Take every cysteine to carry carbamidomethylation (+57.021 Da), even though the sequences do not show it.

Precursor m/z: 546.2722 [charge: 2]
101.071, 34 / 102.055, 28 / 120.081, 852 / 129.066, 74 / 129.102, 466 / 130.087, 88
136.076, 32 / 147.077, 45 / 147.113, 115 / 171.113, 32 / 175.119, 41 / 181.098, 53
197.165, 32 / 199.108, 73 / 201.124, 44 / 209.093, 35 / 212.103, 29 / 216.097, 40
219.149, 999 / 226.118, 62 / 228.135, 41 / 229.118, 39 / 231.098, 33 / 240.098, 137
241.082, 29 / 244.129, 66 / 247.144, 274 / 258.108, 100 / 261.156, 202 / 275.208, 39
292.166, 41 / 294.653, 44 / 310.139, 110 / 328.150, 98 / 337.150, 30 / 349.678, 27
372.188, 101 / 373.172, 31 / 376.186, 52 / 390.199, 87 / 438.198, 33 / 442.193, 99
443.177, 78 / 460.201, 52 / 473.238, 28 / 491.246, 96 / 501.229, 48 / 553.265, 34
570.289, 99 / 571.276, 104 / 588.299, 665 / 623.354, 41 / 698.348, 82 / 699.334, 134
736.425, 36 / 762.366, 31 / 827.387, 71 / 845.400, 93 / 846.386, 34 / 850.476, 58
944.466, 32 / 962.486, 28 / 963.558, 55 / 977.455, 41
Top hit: FVEQPTENK - very strong
Molecular formula: C48H74N12O17
Share of listed intensity explained: 84%
Order taken from the database: none
Fragment annotation: 147.113: y1, 261.156: y2, 390.199: y3, 491.246: y4, 588.299: y5, 294.653: y5^2, 845.400: y7, 944.466: y8, 247.144: b2, 376.186: b3, 129.102: y1-H2O, 130.087: y1-NH3, 244.129: y2-NH3, 372.188: y3-H2O, 373.172: y3-NH3, 473.238: y4-H2O, 570.289: y5-H2O, 571.276: y5-NH3, 698.348: y6-H2O, 699.334: y6-NH3, 349.678: y6-H2O^2, 827.387: y7-H2O, 219.149: a2, 171.113: internal PT-CO, 181.098: internal PT-H2O, 199.108: internal PT, 201.124: internal VE-CO, 226.118: internal QP, 229.118: internal VE, 231.098: internal TE, 240.098: internal EQ-H2O, 258.108: internal EQ, 310.139: internal PTE-H2O, 328.150: internal PTE, 442.193: internal PTEN, 101.071: imm Q, 102.055: imm E, 120.081: imm F

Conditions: The spectra were recorded with HCD fragmentation. These are synthetic peptides, not a digest.